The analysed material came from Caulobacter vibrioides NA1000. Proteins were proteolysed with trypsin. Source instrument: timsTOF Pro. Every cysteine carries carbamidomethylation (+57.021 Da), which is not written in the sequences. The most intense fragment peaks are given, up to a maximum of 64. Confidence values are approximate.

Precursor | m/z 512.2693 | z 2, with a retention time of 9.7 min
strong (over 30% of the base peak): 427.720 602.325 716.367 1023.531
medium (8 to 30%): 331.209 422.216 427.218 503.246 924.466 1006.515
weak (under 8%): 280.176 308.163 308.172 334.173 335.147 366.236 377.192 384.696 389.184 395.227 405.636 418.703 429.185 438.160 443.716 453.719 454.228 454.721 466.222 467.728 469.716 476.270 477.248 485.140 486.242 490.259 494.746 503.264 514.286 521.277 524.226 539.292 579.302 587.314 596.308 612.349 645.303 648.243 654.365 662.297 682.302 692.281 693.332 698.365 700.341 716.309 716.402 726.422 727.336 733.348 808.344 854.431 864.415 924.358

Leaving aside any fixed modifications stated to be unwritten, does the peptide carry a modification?
No reportable modification.

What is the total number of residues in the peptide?
Number of residues: 10.

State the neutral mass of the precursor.
1022.524 Da. Working: subtract the proton mass 1.00728 from the m/z, then multiply by 2.

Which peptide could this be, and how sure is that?
* VAHNVGDGVR - 99%

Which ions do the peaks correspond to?
a3 (280.176) | b3 (308.172) | y3 (331.209) | y8-NH3^2 (418.703) | b4 (422.216) | y8^2 (427.218) | y9-NH3^2 (454.228) | y5 (503.264) | y6 (602.325) | b7 (693.332) | y7-H2O (698.365) | y7 (716.367) | y9 (924.466) | precursor (1023.531)

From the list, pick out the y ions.
y3, y5, y6, y7, y8 and y9.